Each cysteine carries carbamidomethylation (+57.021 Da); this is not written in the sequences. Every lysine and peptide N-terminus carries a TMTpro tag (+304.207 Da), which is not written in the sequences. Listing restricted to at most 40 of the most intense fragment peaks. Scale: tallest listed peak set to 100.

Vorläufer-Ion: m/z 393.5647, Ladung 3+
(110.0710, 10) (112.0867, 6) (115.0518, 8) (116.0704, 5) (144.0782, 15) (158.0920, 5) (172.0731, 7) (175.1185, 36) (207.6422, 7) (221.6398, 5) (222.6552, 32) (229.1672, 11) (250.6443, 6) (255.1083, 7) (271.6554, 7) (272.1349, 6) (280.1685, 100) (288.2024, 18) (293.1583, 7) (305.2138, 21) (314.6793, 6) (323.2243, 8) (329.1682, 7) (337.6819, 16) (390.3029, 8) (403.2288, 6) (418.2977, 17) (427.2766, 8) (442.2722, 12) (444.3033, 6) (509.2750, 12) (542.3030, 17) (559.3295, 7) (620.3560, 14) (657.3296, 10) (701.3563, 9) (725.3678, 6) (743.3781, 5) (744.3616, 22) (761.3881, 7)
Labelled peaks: 175.1185 (y1), 288.2024 (y2), 403.2288 (y3), 559.3295 (y4), 280.1685 (y4++), 337.6819 (y5++), 761.3881 (y6), 418.2977 (b1), 620.3560 (b3), 158.0920 (y1-NH3), 542.3030 (y4-NH3), 271.6554 (y4-NH3++), 657.3296 (y5-NH3), 329.1682 (y5-NH3++), 743.3781 (y6-H2O), 744.3616 (y6-NH3), 390.3029 (a1), 272.1349 (DR internal), 112.0867 (R-NH3 immonium), 305.2138 (tag ion)
Suggested sequence: LSDRDIR, favoured

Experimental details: In terms of species, the sample is from Homo sapiens. The enzyme used for digestion was trypsin. The spectra come from Orbitrap Exploris 480, and fragmentation was by HCD.